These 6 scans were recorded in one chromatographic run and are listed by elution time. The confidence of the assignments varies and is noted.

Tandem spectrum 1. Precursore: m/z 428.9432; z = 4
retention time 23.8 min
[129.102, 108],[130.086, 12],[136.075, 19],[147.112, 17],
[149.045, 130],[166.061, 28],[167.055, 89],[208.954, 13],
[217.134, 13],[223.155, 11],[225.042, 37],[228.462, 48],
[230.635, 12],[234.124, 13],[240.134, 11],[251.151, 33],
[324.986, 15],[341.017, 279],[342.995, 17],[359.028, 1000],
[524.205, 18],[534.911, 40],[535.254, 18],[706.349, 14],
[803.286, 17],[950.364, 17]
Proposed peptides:
1. LHTGEKPYM(+15.99)CTECGK (60%)
Identified fragments: 129.102 (y1-H2O+); 130.086 (y1-NH3+); 136.075 (imm Y); 147.112 (y1+); 223.155 (a2+); 251.151 (b2+); 524.205 (y9++)

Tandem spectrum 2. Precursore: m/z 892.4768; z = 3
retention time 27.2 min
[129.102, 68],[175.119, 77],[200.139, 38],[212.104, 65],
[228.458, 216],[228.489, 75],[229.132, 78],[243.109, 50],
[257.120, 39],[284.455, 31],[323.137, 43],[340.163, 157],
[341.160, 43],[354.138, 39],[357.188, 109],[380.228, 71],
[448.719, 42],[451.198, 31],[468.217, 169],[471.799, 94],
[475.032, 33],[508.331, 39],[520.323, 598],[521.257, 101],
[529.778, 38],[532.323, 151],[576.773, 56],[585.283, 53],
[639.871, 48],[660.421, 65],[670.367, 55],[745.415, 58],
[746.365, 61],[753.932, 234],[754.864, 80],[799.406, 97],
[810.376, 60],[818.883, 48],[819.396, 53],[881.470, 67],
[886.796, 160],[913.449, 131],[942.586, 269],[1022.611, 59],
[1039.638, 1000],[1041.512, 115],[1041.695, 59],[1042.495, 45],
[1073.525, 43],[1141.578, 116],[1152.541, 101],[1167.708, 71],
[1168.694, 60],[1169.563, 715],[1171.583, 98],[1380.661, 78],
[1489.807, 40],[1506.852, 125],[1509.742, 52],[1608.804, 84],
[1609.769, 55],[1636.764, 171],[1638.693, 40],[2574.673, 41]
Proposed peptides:
1. RLGTNQENQQPNQQPPGKKPFLR (99%)
Calculated mass: 2674.4052 Da; Cleavages seen: 12 of 22; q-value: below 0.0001
Identified fragments: 175.119 (y1+); 212.104 (internal-PN); 243.109 (internal-NQ); 340.163 (internal-QPN); 380.228 (internal-PPGK); 448.719 (b8-NH3++); 468.217 (internal-NQQP); 471.799 (y8++); 520.323 (y9++); 521.257 (b9++); 532.323 (y4+); 576.773 (b10-NH3++); 585.283 (b10++); 639.871 (y11-NH3++); 660.421 (y5+); 670.367 (b6+); 745.415 (y13-NH3++); 753.932 (y13++); 754.864 (b13++); 799.406 (b7+); 810.376 (b14-NH3++); 818.883 (b14++); 886.796 (parent-NH3+++); 913.449 (b8+); 942.586 (y8+); 1022.611 (y9-NH3+); 1039.638 (y9+); 1041.512 (b9+); 1152.541 (b10-NH3+); 1167.708 (y10+); 1169.563 (b10+); 1380.661 (b12+); 1506.852 (y13+); 1636.764 (b14+)

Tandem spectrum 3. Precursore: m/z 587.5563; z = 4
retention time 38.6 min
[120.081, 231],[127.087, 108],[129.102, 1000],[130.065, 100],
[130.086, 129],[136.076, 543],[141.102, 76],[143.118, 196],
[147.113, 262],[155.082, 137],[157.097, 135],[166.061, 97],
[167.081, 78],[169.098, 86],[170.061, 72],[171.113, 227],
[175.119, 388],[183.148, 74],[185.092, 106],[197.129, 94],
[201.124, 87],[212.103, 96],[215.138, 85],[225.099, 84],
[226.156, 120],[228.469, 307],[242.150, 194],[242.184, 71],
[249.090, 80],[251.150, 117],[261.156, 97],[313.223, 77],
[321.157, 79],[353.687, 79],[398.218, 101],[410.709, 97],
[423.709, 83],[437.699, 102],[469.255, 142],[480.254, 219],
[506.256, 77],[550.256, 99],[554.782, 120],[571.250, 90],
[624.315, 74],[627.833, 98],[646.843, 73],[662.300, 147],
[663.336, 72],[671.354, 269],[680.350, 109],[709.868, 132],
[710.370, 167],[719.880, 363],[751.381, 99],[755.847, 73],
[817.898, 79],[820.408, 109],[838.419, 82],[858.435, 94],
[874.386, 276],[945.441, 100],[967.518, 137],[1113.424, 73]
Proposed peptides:
1. IFHAPNASAPSSSLSTFKDKNK (99%)
Calculated mass: 2346.1968 Da; Cleavages seen: 11 of 21; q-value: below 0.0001
Identified fragments: 120.081 (imm F); 129.102 (y1-H2O+); 130.086 (y1-NH3+); 147.113 (y1+); 261.156 (b2+); 398.218 (b3+); 410.709 (b8-H2O++); 469.255 (b4+); 480.254 (y13+++); 627.833 (y11++); 671.354 (y12++); 680.350 (b6+); 719.880 (y13++); 751.381 (b7+); 820.408 (b8-H2O+); 838.419 (b8+); 967.518 (y8+)

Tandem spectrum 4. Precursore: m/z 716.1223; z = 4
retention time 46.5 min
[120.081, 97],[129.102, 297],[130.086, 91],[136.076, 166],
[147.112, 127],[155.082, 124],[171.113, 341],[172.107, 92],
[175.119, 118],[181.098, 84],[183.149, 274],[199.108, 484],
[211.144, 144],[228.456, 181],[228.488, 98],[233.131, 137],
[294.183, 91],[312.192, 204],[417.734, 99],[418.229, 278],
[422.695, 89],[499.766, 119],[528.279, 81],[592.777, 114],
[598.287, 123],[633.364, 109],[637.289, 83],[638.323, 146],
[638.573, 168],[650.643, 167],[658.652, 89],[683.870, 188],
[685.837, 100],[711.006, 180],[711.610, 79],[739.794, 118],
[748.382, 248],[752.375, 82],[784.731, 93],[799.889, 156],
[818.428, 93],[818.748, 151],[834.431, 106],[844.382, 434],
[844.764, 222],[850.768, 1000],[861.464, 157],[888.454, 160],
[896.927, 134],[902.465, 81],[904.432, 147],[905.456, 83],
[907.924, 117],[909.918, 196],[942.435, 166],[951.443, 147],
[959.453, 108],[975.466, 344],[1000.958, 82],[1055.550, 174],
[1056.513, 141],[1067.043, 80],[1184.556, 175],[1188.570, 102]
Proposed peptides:
1. TPLPTLNERDTEQPTLGHLDSKPSSK (90%)
Calculated mass: 2860.4567 Da; Cleavages seen: 12 of 25; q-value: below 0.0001
Identified fragments: 129.102 (y1-H2O+); 130.086 (y1-NH3+); 147.112 (y1+); 171.113 (a2+); 181.098 (b2-H2O+); 199.108 (b2+); 294.183 (b3-H2O+); 312.192 (b3+); 418.229 (y4+); 499.766 (y9++); 528.279 (y10++); 633.364 (y6+); 638.323 (y23++++); 638.573 (y23++++ isotope); 683.870 (y13++); 711.610 (parent-H2O++++); 748.382 (y7+); 784.731 (y21+++); 818.428 (y22+++); 850.768 (y23+++); 861.464 (y8+); 888.454 (y24+++); 1055.550 (y10+)

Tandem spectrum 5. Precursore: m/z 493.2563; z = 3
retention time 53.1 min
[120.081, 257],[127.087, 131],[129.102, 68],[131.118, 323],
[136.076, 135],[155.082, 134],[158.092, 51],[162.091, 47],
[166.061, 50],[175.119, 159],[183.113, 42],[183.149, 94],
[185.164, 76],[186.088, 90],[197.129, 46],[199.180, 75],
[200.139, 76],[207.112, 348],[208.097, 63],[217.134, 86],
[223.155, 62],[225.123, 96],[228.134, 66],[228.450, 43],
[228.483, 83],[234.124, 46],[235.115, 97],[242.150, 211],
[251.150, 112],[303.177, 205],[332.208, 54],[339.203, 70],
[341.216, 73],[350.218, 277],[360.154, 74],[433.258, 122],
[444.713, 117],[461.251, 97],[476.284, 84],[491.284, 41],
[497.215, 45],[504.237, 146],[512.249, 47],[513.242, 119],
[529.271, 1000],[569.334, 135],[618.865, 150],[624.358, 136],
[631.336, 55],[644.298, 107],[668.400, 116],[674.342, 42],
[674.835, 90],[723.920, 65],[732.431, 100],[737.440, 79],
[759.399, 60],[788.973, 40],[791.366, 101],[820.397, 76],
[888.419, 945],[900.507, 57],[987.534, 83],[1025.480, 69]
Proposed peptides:
1. SFANASYLAQHLR (90%)
Calculated mass: 1476.7474 Da; Cleavages seen: 5 of 12; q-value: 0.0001
Identified fragments: 120.081 (imm F); 136.076 (imm Y); 158.092 (y1-NH3+); 175.119 (y1+); 207.112 (a2+); 624.358 (y5+); 737.440 (y6+); 900.507 (y7+); 987.534 (y8+)

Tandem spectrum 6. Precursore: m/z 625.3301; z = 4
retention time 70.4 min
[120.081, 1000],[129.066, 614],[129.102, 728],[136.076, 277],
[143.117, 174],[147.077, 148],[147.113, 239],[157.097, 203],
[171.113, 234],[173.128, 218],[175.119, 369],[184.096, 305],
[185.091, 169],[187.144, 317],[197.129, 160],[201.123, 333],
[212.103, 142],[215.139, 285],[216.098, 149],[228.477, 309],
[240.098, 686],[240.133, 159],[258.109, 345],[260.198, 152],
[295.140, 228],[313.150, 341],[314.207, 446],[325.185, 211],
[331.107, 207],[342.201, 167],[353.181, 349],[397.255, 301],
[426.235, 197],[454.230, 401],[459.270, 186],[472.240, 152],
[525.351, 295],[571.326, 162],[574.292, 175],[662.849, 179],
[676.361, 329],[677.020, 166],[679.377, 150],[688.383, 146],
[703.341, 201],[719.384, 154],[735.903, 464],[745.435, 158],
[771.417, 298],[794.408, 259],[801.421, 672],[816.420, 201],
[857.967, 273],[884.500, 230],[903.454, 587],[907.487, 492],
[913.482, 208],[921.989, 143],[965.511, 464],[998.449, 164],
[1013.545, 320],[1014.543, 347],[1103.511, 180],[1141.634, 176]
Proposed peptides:
1. EQLTPSQIMSLEKEIMDKHLK (99%)
Calculated mass: 2497.2920 Da; Cleavages seen: 15 of 20; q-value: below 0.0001
Identified fragments: 129.102 (y1-H2O+); 147.113 (y1+); 240.098 (b2-H2O+); 258.109 (b2+); 260.198 (y2+); 295.140 (internal-PSQ-H2O); 313.150 (internal-PSQ); 353.181 (b3-H2O+); 397.255 (y3+); 426.235 (internal-PSQI); 454.230 (b4-H2O+); 472.240 (b4+); 525.351 (y4+); 571.326 (y9++); 676.361 (y17+++); 735.903 (y12++); 771.417 (y6+); 801.421 (y13++); 857.967 (y14++); 884.500 (y7+); 913.482 (y15-NH3++); 921.989 (y15++); 965.511 (y16++); 1013.545 (y8+); 1014.543 (y8+ isotope); 1141.634 (y9+)

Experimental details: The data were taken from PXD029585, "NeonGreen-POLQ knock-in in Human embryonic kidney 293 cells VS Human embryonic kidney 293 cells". Species: Homo sapiens. Sample details: strain: HEK-293T; material: nuclear extract; extract: mNeonGreen-Trap immunoprecipitation. Proteins were subjected to digestion with trypsin. Data were collected with HCD fragmentation on Orbitrap Exploris 480.